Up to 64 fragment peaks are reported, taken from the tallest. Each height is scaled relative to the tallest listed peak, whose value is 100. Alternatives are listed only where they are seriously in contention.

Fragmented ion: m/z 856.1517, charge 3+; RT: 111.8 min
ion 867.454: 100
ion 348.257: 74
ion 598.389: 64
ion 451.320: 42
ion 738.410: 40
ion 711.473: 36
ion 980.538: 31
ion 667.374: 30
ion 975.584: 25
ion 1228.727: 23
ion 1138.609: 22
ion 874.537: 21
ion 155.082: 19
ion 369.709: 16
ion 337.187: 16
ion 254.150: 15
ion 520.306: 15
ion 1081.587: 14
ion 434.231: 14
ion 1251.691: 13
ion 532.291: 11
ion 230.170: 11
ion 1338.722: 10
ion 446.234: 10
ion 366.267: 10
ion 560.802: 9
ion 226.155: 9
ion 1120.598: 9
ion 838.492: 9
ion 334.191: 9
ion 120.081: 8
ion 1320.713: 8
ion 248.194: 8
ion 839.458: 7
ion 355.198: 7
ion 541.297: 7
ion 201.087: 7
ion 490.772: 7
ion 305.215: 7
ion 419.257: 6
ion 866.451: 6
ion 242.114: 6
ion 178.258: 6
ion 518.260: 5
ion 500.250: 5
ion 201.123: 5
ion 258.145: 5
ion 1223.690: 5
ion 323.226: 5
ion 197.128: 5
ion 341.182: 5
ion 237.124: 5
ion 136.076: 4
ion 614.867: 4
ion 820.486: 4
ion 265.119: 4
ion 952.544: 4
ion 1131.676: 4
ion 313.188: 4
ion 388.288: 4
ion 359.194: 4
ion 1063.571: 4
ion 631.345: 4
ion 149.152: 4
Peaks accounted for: 451.32 [y1]; 598.39 [y2]; 711.47 [y3]; 874.54 [y4]; 975.58 [y5]; 1131.68 [y7]; 1228.73 [y8]; 614.87 [y8^2]; 419.26 [b1]; 520.31 [b2]; 667.37 [b3]; 738.41 [b4]; 867.45 [b5]; 980.54 [b6]; 1081.59 [b7]; 1138.61 [b8]; 1251.69 [b9]; 1338.72 [b10]; 1063.57 [b7-H2O]; 1120.60 [b8-H2O]; 1320.71 [b10-H2O]; 839.46 [a5]; 952.54 [a6]; 1223.69 [a9]; 155.08 [int. PG]; 201.09 [int. AE]; 201.12 [int. LS]; 237.12 [int. TY-CO]; 242.11 [int. SPG]; 254.15 [int. PGV]; 258.15 [int. GLS]; 265.12 [int. TY]; 341.18 [int. SPGV]; 355.20 [int. GLSP]; 359.19 [int. TGLS]; 518.26 [int. PGVTY]; 631.35 [int. PGVTYL]; 120.08 [immonium F]; 136.08 [immonium Y]; 305.22 [intact tag]
Possible sequences:
1. [+304.2071]-NTFAEITGLSPGVTYLFK[+304.2071]	almost certain
Elemental formula: C108[13C]14H190N22[15N]4O33
Intensity explained: 71%
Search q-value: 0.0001
Species: Mus musculus

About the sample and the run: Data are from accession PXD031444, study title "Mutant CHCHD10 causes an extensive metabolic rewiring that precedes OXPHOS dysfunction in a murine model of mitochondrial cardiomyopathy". The biological source of the sample is Mus musculus. Conditions of this sample: material: heart. Peptides were produced with trypsin as the protease. Precursors were fragmented using HCD; instrument: Orbitrap Fusion Lumos.